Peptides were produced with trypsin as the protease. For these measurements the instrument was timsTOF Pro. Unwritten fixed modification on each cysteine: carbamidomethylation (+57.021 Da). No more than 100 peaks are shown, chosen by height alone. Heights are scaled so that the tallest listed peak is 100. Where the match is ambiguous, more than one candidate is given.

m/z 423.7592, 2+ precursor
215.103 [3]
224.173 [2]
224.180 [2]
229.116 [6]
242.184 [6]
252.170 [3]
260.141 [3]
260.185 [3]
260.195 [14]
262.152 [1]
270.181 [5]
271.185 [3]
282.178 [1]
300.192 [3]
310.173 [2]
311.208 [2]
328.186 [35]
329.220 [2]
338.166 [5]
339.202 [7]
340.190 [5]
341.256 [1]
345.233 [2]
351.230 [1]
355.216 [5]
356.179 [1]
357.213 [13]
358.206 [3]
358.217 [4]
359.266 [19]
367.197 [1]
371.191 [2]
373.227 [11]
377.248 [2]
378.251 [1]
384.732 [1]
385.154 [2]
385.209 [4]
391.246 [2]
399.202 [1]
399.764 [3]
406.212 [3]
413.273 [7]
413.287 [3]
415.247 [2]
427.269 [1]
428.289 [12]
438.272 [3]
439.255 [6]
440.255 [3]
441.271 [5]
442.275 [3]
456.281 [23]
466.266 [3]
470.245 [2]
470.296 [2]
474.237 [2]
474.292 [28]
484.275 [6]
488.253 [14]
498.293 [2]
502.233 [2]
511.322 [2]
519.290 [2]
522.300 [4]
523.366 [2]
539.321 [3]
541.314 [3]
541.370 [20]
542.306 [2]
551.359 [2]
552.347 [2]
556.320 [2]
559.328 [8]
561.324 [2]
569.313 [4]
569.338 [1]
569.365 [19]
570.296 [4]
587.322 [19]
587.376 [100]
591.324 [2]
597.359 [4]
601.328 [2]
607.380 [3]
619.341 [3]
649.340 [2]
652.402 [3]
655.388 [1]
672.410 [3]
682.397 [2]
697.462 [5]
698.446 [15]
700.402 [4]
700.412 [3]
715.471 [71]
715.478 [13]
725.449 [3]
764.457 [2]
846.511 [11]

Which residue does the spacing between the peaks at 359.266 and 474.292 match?
The separation is 115.026, consistent with aspartate (D) at residue mass 115.027.

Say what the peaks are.
y2 (260.195); y3 (359.266); y4 (474.292); y5 (587.376); y6 (715.471); b2 (260.141); b3 (373.227); b4 (488.253); b5 (587.322); b6 (700.402); y2-H2O (242.184); y3-H2O (341.256); y4-H2O (456.281); y5-H2O (569.365); y6-H2O (697.462); y6-NH3 (698.446); b3-H2O (355.216); b4-H2O (470.245); b5-H2O (569.313); b5-NH3 (570.296); b6-H2O (682.397); a3 (345.233); a5 (559.328); a6 (672.410); prec-NH3++ (415.247); prec (846.511); int. DV (215.103); int. LD (229.116); int. LDV (328.186); int. KLD (357.213); int. LDVI (441.271); int. KLD iso1 (358.217); int. LDVI iso1 (442.275)

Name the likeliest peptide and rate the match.
MKLDVIK [99%]

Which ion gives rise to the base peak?
m/z 587.376 is due to y5, that is, the last 5 residues (LDVIK), charge 1+.

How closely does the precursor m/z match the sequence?
Calculated m/z 423.7595 implies an error of -0.7 ppm.

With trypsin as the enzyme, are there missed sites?
Number missed: 1, directly after K2.